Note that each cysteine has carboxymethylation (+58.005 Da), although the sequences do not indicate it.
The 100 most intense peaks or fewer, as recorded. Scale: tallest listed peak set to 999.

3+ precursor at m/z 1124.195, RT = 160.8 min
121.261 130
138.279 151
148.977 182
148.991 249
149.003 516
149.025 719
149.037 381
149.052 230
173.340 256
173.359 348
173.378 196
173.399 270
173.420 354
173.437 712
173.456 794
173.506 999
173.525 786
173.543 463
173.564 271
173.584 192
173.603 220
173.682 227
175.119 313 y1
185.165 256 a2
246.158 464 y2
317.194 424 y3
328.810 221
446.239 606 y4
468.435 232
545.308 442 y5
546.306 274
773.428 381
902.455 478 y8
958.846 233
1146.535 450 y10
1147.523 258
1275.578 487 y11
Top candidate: VIPISLFDDTSYTSNDDVLEDEEDIVEAAR [0.90]
PTMs: none; Formula: C145H224N34O58; Backbone bonds with an ion: 8 of 29; Taxon: Homo sapiens

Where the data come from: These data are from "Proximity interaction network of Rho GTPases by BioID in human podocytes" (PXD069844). The sample analysed here came from Homo sapiens. Conditions of this sample: material: immortalized podocytes, streptavidin pulldown; treatment: BioID bait Cdc42; genotype: wild type. Protease for the digest: trypsin. Tandem mass spectra were obtained on Orbitrap Fusion.